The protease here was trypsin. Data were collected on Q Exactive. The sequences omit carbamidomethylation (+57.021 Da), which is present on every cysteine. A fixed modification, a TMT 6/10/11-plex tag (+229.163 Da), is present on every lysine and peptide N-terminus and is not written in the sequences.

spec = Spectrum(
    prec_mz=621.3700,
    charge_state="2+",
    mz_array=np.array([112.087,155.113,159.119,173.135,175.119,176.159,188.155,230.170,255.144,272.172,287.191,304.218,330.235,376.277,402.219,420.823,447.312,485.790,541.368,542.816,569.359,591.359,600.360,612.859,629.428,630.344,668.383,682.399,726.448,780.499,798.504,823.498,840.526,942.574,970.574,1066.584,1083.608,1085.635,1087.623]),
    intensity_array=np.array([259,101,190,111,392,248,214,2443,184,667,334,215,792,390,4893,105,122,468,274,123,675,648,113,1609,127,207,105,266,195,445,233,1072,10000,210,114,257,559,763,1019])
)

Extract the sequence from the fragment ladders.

Precursor record: m/z 621.3700 | charge 2+ | neutral mass 1240.725 Da.

From a start of water plus a proton (19.018), the y ions read from the C-terminal end:
y1 175.119: +156.101 = R
y2 272.172: +97.053 = P
y3 629.428: +357.256 = K(+229.16)
y5 840.526: +211.098 = maybe N + P; order not shown
Intact peptide (MH+) less the final y ion: 401.21 = maybe D + G, after taking off the terminal +229.16; order not shown

For the b series, read from the N-terminus and start from a proton (1.007):
b1 287.191: +286.184 = G with the terminal +229.16
b2 402.219: +115.028 = D
b? 970.574: +568.355 = an unresolved gap
Step from the last b ion to MH+ less water: 253.15 = maybe P + R; order not shown

Combined: GD[211.098 Da]KPR. These steps give only the mass of each gap.

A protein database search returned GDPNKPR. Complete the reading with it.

PN weighs 211.096, for the gap of 211.098.
Calculated mass 1240.729 Da; observed 1240.725 Da.

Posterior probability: 98%
What each peak is: y1 (175.119), y2 (272.172), y3 (629.428), y5 (840.526), b1 (287.191), b2 (402.219), b5 (970.574), b5(2+) (485.790), y2-NH3 (255.144), y4-NH3 (726.448), y5-NH3 (823.498), a5 (942.574), precursor-NH3(2+) (612.859), int PNK (569.359), imm. R-NH3 (112.087), whole tag (230.170)